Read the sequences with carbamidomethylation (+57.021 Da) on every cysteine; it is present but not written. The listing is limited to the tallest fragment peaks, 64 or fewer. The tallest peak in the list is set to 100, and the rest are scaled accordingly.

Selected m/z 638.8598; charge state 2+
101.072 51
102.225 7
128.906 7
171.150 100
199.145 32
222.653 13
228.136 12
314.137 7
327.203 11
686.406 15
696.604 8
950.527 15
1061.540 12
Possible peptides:
* VVQYTPESILK: very likely
Theoretical neutral mass: 1275.7075 Da
Precursor mass error: -1.9 ppm
Explained intensity: 88%
Backbone bonds with an ion: 3 of 10
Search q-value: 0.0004
Protein: Eukaryotic translation initiation factor 3 subunit C (NIP1, A0A8S8ZJD4)
Protein's organism: Sordaria macrospora
Neutral mass: 1275.705 Da
Fragment assignments:
ion	m/z
y6	686.406
y8	950.527
b2	199.145
b3	327.203
y9-NH3	1061.540
a2	171.150
internal VQ	228.136
internal PES	314.137
Q immonium	101.072

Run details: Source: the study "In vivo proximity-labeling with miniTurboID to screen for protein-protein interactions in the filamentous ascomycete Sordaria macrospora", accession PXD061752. The origin of the sample is Sordaria macrospora. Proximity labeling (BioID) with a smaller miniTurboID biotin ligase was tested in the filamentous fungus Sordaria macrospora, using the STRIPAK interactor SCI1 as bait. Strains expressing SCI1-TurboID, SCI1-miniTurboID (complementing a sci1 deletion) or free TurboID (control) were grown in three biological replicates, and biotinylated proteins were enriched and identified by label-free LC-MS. Experimental condition: material: mycelium, biotin affinity-enriched proteins; medium: Biomalt maize medium. Enzymatic digestion was performed using trypsin. These spectra were measured on Q Exactive HF. Processing: isotope clusters collapsed and converted to charge 1; other peaks left as measured.